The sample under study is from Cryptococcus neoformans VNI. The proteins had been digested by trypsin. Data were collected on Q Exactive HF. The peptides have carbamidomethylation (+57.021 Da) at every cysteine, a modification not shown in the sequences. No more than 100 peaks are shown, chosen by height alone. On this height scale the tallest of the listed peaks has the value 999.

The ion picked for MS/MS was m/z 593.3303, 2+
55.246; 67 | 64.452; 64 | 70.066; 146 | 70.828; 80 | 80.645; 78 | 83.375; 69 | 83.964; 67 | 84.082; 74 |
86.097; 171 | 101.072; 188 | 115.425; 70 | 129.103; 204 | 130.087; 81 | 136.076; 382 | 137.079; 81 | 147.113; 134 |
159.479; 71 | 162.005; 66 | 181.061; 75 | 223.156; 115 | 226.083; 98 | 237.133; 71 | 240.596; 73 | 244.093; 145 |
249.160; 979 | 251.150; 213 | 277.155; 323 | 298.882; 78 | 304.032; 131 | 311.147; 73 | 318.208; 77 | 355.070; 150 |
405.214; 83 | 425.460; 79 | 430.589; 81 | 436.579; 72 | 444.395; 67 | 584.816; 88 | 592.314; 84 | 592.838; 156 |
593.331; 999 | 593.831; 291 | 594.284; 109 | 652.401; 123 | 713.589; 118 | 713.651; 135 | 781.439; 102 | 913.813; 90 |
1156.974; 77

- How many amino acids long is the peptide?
  It has 9 residues.

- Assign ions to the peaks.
  y1 +K (147.113); y5 (652.401); y6 +E (781.439); b2 +YL (277.155); b3 +Q (405.214); y1-H2O (129.103); y1-NH3 (130.087); a2 (249.160); p-NH3++ (584.816); p++ (593.331); imm. K-NH3 (84.082); imm. L/I (86.097); imm. Q (101.072); imm. Y (136.076); imm. Y M+1 (137.079); p++ M+1 (593.831)

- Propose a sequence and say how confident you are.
  YLQELYTKK
Chance of being right: 0.98

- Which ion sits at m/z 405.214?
  The ion at m/z 405.214 is b3, corresponding to the first 3 residues (YLQ), charge 1+.

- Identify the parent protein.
  Ribosomal protein L15 (CNAG_01486, J9VTA9), residues 6 to 14.